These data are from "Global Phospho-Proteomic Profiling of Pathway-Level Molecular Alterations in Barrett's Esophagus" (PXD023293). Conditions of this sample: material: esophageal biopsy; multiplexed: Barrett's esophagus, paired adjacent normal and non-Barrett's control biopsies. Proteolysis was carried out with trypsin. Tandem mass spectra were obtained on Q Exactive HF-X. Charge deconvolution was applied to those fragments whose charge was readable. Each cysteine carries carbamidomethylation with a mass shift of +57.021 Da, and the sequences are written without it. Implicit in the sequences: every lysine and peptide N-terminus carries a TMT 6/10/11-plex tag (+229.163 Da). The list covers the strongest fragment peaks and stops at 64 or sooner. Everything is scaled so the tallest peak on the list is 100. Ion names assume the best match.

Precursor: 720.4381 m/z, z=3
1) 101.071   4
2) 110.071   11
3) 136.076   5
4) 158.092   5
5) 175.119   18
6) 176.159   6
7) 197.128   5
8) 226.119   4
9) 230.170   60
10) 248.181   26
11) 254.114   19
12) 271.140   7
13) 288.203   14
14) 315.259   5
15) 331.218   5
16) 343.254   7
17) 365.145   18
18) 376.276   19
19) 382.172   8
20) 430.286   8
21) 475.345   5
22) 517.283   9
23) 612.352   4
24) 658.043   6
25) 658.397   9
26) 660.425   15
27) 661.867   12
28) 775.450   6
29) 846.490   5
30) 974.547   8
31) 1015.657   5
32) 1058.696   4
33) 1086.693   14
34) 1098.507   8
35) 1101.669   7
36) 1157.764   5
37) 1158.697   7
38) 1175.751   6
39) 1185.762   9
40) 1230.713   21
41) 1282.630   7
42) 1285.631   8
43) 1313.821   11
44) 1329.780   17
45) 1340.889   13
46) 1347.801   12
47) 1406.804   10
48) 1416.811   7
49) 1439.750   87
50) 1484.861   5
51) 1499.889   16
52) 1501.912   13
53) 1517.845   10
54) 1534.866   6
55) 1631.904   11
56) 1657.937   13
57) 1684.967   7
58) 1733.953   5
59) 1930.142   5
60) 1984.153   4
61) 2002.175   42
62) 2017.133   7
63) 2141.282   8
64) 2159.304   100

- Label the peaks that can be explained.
  376.276 is y1 +K | 475.345 is y2 +V | 660.425 is y4 +GQ | 775.450 is y5 +D | 846.490 is y6 +A | 974.547 is y7 +Q | 1501.912 is y10 +KAV | 331.218 is b1 +T | 430.286 is b2 +V | 658.397 is b4 +LD | 1015.657 is b5 +K | 1086.693 is b6 +A | 1185.762 is b7 +V | 1313.821 is b8 +Q | 1499.889 is b10 +AD | 1684.967 is b12 +GQ | 1058.696 is a6 | 1157.764 is a7 | 2159.304 is parent | 101.071 is immonium Q | 230.170 is intact tag

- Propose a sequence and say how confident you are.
  TVLDKAVQADGQVK 0.99

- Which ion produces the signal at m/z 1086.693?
  m/z 1086.693 = b6; the first 6 residues (TVLDKA), charge 1+.

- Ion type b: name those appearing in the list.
  b1, b2, b4, b5, b6, b7, b8, b10 and b12.

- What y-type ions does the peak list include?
  y1, y2, y4, y5, y6, y7 and y10.

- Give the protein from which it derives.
  Programmed cell death 6-interacting protein (PDCD6IP, Q8WUM4), residues 497 to 510.